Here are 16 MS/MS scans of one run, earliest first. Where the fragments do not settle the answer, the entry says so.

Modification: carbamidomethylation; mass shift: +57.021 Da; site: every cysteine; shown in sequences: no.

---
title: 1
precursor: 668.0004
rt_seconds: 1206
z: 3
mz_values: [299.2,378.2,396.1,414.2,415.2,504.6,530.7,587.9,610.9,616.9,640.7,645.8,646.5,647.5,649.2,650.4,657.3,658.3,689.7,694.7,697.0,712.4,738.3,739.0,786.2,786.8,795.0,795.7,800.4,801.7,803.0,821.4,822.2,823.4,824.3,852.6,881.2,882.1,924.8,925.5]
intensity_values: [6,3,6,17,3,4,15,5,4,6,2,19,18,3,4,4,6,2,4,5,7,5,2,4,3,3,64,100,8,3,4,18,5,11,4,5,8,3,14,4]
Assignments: 657.3 (y7+); 504.6 (y10++ +RGH); 645.8 (y13++ +PGE); 795.0 (y16++ +P(ox)GK); 530.7 (y16+++); 852.6 (y17++ +D); 881.2 (y18++ +G); 924.8 (y19++ +S); 299.2 (b4+); 414.2 (b5+ +D); 712.4 (b8+ +P(ox)GK); 415.2 (b5+ 13C); 658.3 (y7+ 13C)
First choice: GPSGDP(ox)GKPGERGHP(ox)GLAGAR, 0.40

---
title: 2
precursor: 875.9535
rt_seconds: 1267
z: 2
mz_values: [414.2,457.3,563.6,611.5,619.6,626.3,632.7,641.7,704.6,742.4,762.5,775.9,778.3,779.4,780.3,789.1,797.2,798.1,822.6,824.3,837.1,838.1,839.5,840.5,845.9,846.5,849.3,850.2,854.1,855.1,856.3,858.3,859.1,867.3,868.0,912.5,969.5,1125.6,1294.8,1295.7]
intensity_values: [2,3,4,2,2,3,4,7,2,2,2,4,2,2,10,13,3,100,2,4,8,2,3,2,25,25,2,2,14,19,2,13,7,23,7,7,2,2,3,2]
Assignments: 742.4 (y8+); 912.5 (y10+ +P(ox)G); 1125.6 (y12+ +GR); 563.6 (y12++); 641.7 (y13++ +R); 626.3 (b6+); 839.5 (b8+ +GR); 789.1 (b17++); 457.3 (y5-H2O+); 867.3 (precursor-H2O++)
First choice: GLP(ox)GERGRP(ox)GPP(ox)GTAGAR, 0.35

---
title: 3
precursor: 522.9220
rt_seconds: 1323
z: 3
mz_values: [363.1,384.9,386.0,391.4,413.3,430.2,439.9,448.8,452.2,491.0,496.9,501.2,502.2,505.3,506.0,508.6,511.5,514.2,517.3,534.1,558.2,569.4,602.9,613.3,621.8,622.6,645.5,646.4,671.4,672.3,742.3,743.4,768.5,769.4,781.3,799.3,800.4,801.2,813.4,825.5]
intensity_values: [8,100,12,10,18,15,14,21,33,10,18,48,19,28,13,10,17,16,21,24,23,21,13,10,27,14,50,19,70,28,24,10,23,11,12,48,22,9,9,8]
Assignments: 448.8 (y8++); 505.3 (y9++ +L); 534.1 (y10++ +G); 569.4 (y11++ +A); 430.2 (b4+); 501.2 (b5+ +A); 558.2 (b6+ +G); 671.4 (b7+ +L); 768.5 (b8+ +P); 384.9 (b8++); 517.3 (precursor-H2O+++); 502.2 (b5+ 13C); 672.3 (b7+ 13C); 769.4 (b8+ 13C)
First choice: GENEAGLPNM(ox)SLQGK(+6), 0.30

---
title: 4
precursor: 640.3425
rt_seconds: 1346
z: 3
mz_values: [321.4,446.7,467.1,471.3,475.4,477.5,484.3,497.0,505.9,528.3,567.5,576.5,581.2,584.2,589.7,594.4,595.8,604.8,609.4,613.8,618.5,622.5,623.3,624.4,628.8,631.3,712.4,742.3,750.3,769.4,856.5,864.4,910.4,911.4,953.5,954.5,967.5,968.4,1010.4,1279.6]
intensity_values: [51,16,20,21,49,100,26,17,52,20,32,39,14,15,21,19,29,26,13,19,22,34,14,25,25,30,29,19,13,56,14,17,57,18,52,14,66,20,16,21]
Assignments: 594.4 (y5+); 750.3 (y7+ +GV); 864.4 (y8+ +N); 497.0 (y9++ +Q); 528.3 (b10++); 613.8 (b12++ +NG); 589.7 (b17+++); 604.8 (b12-H2O++); 576.5 (b11-H2O++ or y5-H2O+)
First choice: EAEK(+6)VAHGVQNGVNQAQK(+6), 0.80

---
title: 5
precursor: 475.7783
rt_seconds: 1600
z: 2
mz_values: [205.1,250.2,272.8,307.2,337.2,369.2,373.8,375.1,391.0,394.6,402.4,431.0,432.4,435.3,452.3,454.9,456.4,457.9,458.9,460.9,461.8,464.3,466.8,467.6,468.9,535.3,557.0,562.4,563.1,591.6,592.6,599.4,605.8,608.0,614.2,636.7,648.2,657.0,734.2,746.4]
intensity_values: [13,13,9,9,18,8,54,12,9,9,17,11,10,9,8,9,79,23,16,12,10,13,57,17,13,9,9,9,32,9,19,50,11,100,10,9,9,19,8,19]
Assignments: 250.2 (y2+ +PK(+6)); 337.2 (y3+ +S); 599.4 (y6+ +GAK(+6)); 746.4 (y7+ +F); 373.8 (y7++); 402.4 (y8++ +G); 205.1 (b2+ +FG); 614.2 (b6+); 466.8 (precursor-H2O++)
First choice: FGFGAK(+6)SPK(+6), 0.98
Mods: a heavy SILAC label on K6 and a heavy SILAC label on K9
From protein: AHNAK nucleoprotein (Ahnak, E9Q616)
Protein positions: 4760-4768

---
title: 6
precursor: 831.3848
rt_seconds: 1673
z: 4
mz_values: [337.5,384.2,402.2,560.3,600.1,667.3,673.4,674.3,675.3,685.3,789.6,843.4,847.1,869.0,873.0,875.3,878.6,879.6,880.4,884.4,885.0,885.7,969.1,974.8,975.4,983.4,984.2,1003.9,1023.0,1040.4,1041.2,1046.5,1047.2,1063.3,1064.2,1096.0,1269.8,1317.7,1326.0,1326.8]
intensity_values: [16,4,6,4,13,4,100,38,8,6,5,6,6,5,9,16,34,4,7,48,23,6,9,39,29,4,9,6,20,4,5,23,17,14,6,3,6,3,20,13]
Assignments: 560.3 (y6+); 673.4 (y7+ +P(ox)); 337.5 (y7++); 843.4 (y9+ +GL); 600.1 (y13++); 878.6 (y19++); 880.4 (y28+++); 974.8 (y31+++ +P(ox)GI); 1046.5 (y34+++ +AGS); 402.2 (b5+); 685.3 (b8+ +P(ox)GI); 1063.3 (b23++); 1326.0 (b29++); 884.4 (b29+++); 384.2 (b5-H2O+); 667.3 (b8-H2O+); 674.3 (y7+ 13C)
First choice: GEAGSP(ox)GIP(ox)GPKGEDGKDGSP(ox)GEP(ox)GANGLP(ox)GAAGER, 0.35

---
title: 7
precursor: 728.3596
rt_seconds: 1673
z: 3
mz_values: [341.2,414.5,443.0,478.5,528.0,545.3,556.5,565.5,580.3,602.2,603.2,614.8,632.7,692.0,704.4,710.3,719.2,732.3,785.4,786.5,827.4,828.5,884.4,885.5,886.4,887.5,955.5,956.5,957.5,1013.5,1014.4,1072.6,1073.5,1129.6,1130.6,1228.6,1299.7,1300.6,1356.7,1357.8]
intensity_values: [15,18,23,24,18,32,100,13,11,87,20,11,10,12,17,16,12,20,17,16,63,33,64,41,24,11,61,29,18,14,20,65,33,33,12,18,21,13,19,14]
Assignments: 545.3 (y5+); 602.2 (y6+ +G); 827.4 (y8+ +PK); 414.5 (y8++); 884.4 (y9+ +G); 443.0 (y9++); 955.5 (y10+ +A); 556.5 (y12++ +GV); 732.3 (b8+); 1072.6 (b12+); 1129.6 (b13+ +G); 565.5 (b13++); 1228.6 (b14+ +V); 614.8 (b14++); 1299.7 (b15+ +A); 1356.7 (b16+ +G); 704.4 (a8+); 603.2 (y6+ 13C); 885.5 (y9+ 13C); 956.5 (y10+ 13C); 1073.5 (b12+ 13C); 1130.6 (b13+ 13C); 1300.6 (b15+ 13C); 1357.8 (b16+ 13C)
First choice: GGP(ox)GSRGFPGADGVAGPKGPSGER, 0.35

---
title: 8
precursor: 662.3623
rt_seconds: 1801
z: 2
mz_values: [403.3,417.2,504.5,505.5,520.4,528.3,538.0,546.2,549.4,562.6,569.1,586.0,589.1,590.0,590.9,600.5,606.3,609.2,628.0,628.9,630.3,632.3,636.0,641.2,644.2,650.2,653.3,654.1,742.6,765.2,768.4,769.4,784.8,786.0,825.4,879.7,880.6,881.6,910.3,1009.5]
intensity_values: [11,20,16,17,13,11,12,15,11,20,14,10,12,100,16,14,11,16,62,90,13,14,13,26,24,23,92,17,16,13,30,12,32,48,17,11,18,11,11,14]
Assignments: -
First choice: no reliable match

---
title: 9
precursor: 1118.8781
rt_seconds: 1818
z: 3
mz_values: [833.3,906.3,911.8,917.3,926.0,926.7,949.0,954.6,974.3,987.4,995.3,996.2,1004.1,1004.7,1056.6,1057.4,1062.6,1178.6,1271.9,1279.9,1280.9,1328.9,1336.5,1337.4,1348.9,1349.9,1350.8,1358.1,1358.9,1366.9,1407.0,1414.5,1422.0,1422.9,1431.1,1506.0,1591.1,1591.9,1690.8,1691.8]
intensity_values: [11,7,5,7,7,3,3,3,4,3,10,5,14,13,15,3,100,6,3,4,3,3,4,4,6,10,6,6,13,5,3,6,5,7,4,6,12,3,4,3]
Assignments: 833.3 (y19++); 926.0 (y21++ +GE); 1004.1 (y22++ +R); 1358.9 (y31++); 1422.9 (y33++ +GA); 1062.6 (y37+++); 1690.8 (b20+); 1178.6 (b29++); 1591.1 (b38++); 995.3 (y22-H2O++ or y22-NH3++); 1056.6 (y37-H2O+++ or y37-NH3+++); 1349.9 (y31-H2O++ or y31-NH3++); 1691.8 (b20+ 13C)
First choice: GIP(ox)GAVGAPGPAGASGDRGEAGAAGPSGPAGPRGSP(ox)GER, 0.25; else GIPGAVGAP(ox)GPAGASGDRGEAGAAGPSGPAGPRGSP(ox)GER, 0.05

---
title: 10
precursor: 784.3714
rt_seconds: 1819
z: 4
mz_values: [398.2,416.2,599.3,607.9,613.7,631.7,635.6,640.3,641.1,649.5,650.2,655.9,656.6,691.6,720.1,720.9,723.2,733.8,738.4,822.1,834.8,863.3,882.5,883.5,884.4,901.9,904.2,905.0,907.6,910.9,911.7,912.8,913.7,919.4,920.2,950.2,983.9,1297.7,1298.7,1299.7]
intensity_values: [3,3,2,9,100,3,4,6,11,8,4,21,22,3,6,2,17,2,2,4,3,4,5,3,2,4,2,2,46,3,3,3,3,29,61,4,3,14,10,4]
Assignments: 599.3 (y12++); 655.9 (y13++ +P(ox)); 691.6 (y14++ +A); 720.1 (y15++ +G); 919.4 (y19++); 613.7 (y19+++); 416.2 (b5+); 1297.7 (b14+); 649.5 (b14++); 398.2 (b5-H2O+); 1298.7 (b14+ 13C)
First choice: GETGAP(ox)GLKGENGLP(ox)GDNGAP(ox)GPMGPRGAP(ox)GER, 0.25; else GETGAP(ox)GLKGENGLP(ox)GDNGAP(ox)GPM(ox)GPRGAPGER, 0.10

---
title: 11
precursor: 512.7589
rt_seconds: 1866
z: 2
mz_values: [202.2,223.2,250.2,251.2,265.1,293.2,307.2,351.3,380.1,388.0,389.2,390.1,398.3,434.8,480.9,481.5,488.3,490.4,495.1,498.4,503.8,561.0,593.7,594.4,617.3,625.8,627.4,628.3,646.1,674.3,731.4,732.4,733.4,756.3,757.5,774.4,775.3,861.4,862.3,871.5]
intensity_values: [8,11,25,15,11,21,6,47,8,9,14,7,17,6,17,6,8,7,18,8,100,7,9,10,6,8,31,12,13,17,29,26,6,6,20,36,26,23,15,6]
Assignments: 250.2 (y2+ +PK(+6)); 351.3 (y3+ +T); 627.4 (y5+ +YL); 774.4 (y6+ +M(ox)); 388.0 (y6++); 861.4 (y7+ +S); 398.3 (b3+ +YSM(ox)); 561.0 (b4+ +Y); 674.3 (b5+ +L); 756.3 (y6-H2O+); 380.1 (b3-H2O+); 223.2 (a2+); 757.5 (b6-H2O+ or y6-NH3+); 503.8 (precursor-H2O++); 628.3 (y5+ 13C); 862.3 (y7+ 13C)
First choice: YSM(ox)YLTPK(+6), 0.99
Mods: oxidation on M3 and a heavy SILAC label on K8
From protein: Tripartite motif-containing protein 29 (Trim29, Q8R2Q0)
Protein positions: 471-478

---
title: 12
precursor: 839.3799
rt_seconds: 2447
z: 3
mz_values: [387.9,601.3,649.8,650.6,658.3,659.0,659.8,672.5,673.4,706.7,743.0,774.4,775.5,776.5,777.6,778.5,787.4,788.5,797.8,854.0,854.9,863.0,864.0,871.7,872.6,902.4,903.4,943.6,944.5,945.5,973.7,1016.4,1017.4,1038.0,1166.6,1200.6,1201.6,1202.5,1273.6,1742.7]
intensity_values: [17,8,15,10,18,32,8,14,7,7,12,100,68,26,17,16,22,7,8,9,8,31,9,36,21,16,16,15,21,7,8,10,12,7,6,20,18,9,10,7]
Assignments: 1017.4 (y10+); 774.4 (a8+); 658.3 (y13++ or b14++)
First choice: VSAASPCEPGTSGLSPGSTSHPSCGK as its M+1 isotope, 0.60

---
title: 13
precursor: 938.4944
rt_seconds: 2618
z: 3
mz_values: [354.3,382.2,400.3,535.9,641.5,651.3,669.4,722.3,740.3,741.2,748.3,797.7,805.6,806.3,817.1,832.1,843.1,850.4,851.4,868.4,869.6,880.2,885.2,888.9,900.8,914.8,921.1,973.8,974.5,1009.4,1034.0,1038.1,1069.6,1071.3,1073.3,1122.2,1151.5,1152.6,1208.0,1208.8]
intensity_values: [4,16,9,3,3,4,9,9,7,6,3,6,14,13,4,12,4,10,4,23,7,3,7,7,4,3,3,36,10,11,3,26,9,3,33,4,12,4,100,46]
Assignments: 1069.6 (y13+); 832.1 (y19++); 973.8 (y22++ +P(ox)GL); 1009.4 (y23++ +A); 1073.3 (y25++ +AG); 1208.0 (y28++ +P(ox)GV); 805.6 (y28+++); 400.3 (b5+); 669.4 (b8+ +P(ox)GV); 740.3 (b9+ +A); 868.4 (b11+ +GA); 382.2 (b5-H2O+); 651.3 (b8-H2O+); 722.3 (b9-H2O+); 850.4 (b11-H2O+); 641.5 (a8+); 1151.5 (b14+ or y27++); 851.4 (b11-H2O+ 13C); 869.6 (b11+ 13C)
First choice: GATGLP(ox)GVAGAP(ox)GLP(ox)GPRGIP(ox)GPAGAAGATGAR, 0.35

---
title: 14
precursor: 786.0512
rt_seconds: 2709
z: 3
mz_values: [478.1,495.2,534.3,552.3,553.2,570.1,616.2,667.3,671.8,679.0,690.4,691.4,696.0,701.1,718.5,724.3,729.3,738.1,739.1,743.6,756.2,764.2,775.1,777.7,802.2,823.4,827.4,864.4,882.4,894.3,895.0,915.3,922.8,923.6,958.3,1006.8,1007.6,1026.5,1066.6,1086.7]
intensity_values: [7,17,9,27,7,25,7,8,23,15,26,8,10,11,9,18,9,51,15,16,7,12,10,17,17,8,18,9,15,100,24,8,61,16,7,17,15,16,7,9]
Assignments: 724.3 (y7+); 738.1 (y16++); 802.2 (y18++ +GA); 894.3 (y20++ +PS); 922.8 (y21++ +G); 958.3 (y22++ +A); 1006.8 (y23++ +P); 570.1 (b7+); 667.3 (b8+ +P); 882.4 (b11+ +SGA); 495.2 (b6-H2O+); 552.3 (b7-H2O+); 864.4 (b11-H2O+ or b21-H2O++); 553.2 (b7-H2O+ 13C)
First choice: GETGPAGPSGAP(ox)GPAGARGAP(ox)GPQGPR, 0.30

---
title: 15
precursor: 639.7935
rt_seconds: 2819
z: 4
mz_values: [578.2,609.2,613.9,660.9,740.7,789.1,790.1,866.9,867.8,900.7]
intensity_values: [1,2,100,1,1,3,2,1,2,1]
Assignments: 613.9 (y18+++)
First choice: GESGSP(ox)GENGSP(ox)GPM(ox)GPRGLP(ox)GERGR, 0.15; else GESGSP(ox)GENGSP(ox)GP(ox)MGPRGLP(ox)GERGR, 0.05; else GESGSP(ox)GENGSP(ox)GPMGP(ox)RGLP(ox)GERGR, 0.05

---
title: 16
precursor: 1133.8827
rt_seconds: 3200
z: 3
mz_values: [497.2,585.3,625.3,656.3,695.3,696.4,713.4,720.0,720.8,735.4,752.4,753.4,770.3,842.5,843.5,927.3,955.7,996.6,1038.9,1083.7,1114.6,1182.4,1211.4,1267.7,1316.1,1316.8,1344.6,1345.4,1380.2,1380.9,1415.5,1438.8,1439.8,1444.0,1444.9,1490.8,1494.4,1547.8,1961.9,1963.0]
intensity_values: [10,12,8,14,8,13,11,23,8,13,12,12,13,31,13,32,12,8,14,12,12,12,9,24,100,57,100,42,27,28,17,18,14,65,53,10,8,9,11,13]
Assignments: -
First choice: no peptide assigned

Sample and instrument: Sampled organism(s): Mus musculus. Male mice were fed a heavy-lysine SILAC diet for 3-week pulses at different ages (weaning to 7 weeks, with or without a 3-week light chase; 12–15 weeks; 42–45 weeks). The study measured new protein incorporation into cartilage, bone, skin and plasma to follow proteome turnover during skeletal growth and ageing. Conditions of this sample: treatment: pulsed SILAC heavy lysine diet. The proteins underwent trypsin digestion. Fragment ions were generated by CID. The fragment scans are low resolution (about ±0.5 m/z).